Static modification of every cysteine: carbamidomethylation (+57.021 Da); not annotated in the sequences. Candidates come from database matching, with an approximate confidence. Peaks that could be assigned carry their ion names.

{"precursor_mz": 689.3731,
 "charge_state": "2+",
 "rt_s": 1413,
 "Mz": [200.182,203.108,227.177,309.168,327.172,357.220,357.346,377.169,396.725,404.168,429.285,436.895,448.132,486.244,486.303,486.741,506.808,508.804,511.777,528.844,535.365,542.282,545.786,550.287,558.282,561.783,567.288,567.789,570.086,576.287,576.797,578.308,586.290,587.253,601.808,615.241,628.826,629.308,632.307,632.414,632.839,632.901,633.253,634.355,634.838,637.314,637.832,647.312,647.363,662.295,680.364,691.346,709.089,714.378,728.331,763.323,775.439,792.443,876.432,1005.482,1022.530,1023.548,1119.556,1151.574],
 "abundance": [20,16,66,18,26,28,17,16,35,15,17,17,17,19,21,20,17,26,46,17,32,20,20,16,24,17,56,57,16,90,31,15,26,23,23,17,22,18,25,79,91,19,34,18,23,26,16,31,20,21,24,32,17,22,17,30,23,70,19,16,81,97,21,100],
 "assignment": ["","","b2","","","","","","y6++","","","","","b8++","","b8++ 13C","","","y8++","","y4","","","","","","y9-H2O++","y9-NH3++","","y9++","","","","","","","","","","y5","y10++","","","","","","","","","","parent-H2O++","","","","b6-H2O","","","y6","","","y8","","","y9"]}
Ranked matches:
* LLETECPKFLK (almost certain)
Modified residues: only the fixed ones; Calculated mass: 1376.7374 Da; Error: -4.2 ppm; Explained intensity: 45%; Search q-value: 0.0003

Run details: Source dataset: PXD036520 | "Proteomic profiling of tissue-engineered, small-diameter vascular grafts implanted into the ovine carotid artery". The sample was sourced from Ovis aries. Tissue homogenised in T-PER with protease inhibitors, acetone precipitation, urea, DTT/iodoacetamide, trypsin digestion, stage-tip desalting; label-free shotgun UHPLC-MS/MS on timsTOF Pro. Digestion enzyme: trypsin. What were the spectra measured on? timsTOF Pro.